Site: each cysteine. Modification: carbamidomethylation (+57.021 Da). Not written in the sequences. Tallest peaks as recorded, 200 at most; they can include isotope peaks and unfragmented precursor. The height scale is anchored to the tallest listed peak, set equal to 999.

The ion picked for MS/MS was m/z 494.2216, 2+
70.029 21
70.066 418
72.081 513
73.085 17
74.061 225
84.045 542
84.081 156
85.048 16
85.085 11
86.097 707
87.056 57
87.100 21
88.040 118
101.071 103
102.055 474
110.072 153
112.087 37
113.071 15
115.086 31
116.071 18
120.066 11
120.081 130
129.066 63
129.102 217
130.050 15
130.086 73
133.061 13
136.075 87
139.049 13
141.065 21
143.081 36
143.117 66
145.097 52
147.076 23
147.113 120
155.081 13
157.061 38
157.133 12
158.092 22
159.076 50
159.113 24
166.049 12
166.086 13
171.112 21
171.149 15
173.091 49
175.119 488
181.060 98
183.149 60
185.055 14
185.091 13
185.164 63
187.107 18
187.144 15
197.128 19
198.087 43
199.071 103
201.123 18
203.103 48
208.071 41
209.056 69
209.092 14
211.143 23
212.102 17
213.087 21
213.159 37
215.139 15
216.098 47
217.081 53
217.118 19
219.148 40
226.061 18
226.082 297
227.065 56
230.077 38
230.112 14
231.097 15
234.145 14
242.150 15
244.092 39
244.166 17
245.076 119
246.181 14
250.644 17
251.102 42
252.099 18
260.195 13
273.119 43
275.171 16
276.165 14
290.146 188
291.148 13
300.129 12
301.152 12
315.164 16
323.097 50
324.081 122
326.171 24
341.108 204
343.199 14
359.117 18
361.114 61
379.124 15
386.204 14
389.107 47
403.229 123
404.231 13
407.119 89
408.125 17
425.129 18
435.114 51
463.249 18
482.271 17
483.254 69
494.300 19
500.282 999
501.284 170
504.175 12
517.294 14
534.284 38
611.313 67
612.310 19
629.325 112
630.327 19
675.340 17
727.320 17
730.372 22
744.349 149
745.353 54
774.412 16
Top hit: ENDEPLDR 99%
Chemical formula: C39H62N12O18 | Precursor mass error: -1.9 ppm | Matched intensity: 60% | Bond coverage: 6 of 7 | Species: Danio rerio | Order not fixed by the main ion series: E1-N2
Explained peaks:
mz,ion
70.07,imm. P
84.05,imm. E-H2O
85.05,imm. E-H2O isotope
86.10,imm. L/I
87.06,imm. N
87.10,imm. L/I isotope
88.04,imm. D
102.06,a1+
112.09,imm. R-NH3
158.09,y1-NH3+
175.12,y1+
183.15,internal PL-CO
211.14,internal PL
216.10,a2+
217.08,internal DE-CO
226.08,b2-H2O+
227.07,b2-NH3+
230.08,internal ND
244.09,b2+
245.08,internal DE
250.64,y4++
273.12,y2-NH3+
290.15,y2+
291.15,y2+ isotope
315.16,y5++
326.17,internal PLD
341.11,b3-H2O+
359.12,b3+
386.20,y3-NH3+
403.23,y3+
404.23,y3+ isotope
482.27,y4-H2O+
483.25,y4-NH3+
500.28,y4+
501.28,y4+ isotope
611.31,y5-H2O+
629.33,y5+
630.33,y5+ isotope
727.32,y6-NH3+
744.35,y6+
745.35,y6+ isotope

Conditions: Material from Danio rerio was analysed. Proteomics of 6 day old zebrafish larvae comparing a stable C9orf72 knockdown line (C9-miR, synthetic miRNA) with wild-type siblings. The study asks how reduced C9orf72 function alters the larval proteome in an ALS/FTD model. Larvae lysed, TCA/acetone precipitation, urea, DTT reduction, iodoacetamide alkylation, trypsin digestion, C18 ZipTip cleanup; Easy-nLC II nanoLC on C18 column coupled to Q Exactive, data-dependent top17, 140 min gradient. The protease used was trypsin. Which instrument? Q Exactive.